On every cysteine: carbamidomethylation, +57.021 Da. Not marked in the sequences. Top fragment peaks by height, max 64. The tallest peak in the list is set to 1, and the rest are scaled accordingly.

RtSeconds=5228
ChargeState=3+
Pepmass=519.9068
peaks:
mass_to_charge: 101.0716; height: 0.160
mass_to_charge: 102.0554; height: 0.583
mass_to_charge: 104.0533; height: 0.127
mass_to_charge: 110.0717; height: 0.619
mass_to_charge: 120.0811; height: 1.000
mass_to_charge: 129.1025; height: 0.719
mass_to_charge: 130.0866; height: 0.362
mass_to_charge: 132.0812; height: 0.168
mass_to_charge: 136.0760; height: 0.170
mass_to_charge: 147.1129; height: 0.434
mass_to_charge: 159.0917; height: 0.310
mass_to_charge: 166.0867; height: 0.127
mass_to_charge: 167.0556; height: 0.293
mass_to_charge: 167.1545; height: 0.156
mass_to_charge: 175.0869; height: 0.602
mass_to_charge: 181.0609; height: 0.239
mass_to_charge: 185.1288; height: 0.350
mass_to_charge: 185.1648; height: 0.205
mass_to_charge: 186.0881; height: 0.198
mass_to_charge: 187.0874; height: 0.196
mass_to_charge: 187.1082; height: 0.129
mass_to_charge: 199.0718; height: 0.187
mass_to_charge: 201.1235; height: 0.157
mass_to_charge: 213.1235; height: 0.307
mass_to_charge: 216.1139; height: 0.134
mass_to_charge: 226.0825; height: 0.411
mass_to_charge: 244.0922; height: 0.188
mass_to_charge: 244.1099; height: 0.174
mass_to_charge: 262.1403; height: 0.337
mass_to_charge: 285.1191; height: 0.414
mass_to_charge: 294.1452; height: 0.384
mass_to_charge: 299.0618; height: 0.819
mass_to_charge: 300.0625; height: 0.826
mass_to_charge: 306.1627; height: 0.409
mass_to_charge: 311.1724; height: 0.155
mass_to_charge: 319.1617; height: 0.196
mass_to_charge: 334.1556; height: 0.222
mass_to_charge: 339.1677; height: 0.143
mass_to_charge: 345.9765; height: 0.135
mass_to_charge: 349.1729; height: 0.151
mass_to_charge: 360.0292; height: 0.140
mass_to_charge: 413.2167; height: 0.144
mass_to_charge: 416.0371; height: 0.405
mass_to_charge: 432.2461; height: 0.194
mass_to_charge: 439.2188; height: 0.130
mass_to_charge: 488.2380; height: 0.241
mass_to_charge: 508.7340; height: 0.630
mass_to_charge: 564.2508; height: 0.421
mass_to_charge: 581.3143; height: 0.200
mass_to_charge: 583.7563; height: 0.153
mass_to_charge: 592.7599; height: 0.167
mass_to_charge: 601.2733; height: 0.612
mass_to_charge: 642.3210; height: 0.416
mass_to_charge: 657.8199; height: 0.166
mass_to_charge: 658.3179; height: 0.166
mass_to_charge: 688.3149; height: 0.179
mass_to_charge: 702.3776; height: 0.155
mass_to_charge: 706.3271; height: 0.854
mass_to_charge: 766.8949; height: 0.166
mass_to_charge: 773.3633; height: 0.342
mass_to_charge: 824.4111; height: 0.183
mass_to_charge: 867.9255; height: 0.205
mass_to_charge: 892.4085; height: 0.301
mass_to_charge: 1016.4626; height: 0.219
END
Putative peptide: ENLGQGWMTQKHE [0.99]
Modified residues: none
Monoisotopic mass: 1556.7042 Da
Share of listed intensity explained: 36%
Source protein: Epoxide hydrolase 1 (EPHX1, P07099)
Residues whose order the peaks leave open: E1-N2, G4-Q5, G6-W7, T9-Q10, H12-E13
Explained peaks:
285.1191,y2
413.2167,y3
642.3210,y5
773.3633,y6
1016.4626,y8
508.7340,y8++
601.2733,y10++
657.8199,y11++
244.0922,b2
564.2508,y9-NH3++
592.7599,y10-NH3++
706.3271,y12-NH3++
226.0825,b2-H2O
339.1677,b3-H2O
102.0554,a1
101.0716,Imm-Q
104.0533,Imm-M
110.0717,Imm-H
159.0917,Imm-W
658.3179,y11++ isotope

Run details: This sample is of Homo sapiens origin. The sample: method: Q Exactive, LC-MS/MS. Ion dissociation was performed by HCD.